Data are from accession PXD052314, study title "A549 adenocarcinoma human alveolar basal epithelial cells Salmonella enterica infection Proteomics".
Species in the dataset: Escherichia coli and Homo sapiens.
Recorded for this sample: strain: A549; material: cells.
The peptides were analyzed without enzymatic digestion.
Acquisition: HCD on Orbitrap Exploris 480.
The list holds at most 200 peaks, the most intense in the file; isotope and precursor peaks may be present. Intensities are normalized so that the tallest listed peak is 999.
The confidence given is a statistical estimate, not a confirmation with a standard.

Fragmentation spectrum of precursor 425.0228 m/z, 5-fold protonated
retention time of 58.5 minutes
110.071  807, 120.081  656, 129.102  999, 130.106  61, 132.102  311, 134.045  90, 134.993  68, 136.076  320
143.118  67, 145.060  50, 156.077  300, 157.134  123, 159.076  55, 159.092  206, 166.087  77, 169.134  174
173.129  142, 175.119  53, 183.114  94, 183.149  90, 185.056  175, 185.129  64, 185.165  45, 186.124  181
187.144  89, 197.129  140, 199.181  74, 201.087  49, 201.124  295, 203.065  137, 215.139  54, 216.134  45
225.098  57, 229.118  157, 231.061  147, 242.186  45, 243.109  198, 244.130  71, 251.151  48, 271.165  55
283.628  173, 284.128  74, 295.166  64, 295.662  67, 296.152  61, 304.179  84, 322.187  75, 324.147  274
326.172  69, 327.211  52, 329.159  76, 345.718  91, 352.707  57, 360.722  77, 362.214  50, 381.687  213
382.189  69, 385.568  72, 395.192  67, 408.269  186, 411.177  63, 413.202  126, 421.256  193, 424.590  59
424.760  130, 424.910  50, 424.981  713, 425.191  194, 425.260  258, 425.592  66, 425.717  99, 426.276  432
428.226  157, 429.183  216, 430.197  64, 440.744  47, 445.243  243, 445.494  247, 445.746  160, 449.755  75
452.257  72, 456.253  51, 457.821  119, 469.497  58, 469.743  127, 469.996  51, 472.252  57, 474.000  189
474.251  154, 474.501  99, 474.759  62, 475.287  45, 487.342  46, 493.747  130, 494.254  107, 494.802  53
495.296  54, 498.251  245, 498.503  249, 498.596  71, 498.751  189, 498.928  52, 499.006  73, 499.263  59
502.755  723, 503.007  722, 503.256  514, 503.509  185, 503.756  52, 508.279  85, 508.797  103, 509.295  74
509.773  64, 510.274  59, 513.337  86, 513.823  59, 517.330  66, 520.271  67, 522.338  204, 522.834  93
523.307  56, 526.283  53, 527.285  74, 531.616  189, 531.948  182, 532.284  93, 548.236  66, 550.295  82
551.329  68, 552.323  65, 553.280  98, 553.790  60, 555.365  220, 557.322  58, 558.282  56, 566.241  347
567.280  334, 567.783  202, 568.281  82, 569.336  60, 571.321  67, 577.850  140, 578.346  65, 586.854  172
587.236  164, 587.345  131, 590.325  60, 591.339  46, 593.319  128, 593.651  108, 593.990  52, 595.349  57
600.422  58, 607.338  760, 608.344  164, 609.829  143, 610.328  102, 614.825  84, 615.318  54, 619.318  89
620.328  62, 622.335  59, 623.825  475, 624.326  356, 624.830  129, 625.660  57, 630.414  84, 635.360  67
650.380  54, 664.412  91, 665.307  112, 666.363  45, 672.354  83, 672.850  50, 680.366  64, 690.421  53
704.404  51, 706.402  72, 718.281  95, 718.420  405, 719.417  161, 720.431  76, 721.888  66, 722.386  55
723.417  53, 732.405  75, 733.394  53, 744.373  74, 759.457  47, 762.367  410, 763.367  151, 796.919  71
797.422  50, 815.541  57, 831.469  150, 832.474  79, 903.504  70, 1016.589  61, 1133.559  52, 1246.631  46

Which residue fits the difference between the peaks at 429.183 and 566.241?
The observed gap, 137.058, agrees with the residue mass of histidine (H), 137.059.

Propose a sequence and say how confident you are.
{"LDDGKVSRVEFLPVHWHS": "secure, 99%"}

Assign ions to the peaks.
110.071 -> immonium H, 120.081 -> immonium F, 159.092 -> immonium W, 201.124 -> a2, 225.098 -> y2-H2O, 229.118 -> b2, 243.109 -> y2, 283.628 -> y4++, 284.128 -> y4++ isotope, 381.687 -> y6++, 382.189 -> y6++ isotope, 411.177 -> y3-H2O, 429.183 -> y3, 472.252 -> SRVE internal, 498.596 -> y12+++, 498.928 -> y12+++ isotope, 499.263 -> y12+++ 2nd isotope, 502.755 -> y8-H2O++, 503.256 -> y8-H2O++ isotope, 503.756 -> y8-H2O++ 2nd isotope, 531.616 -> y13+++, 531.948 -> y13+++ isotope, 532.284 -> RVEF internal, 548.236 -> y4-H2O, 550.295 -> b10++, 566.241 -> y4, 567.280 -> y9-H2O++, 567.783 -> y9-H2O++ isotope, 568.281 -> y9-H2O++ 2nd isotope, 593.319 -> y15+++, 593.651 -> y15+++ isotope, 593.990 -> y15+++ 2nd isotope, 614.825 -> b11-H2O++, 615.318 -> b11-NH3++, 623.825 -> b11++, 624.326 -> b11++ isotope, 624.830 -> b11++ 2nd isotope, 665.307 -> y5, 680.366 -> b12++, 762.367 -> y6, 763.367 -> y6 isotope, 796.919 -> y13++, 797.422 -> y13++ isotope, 1133.559 -> y9-H2O, 1246.631 -> b11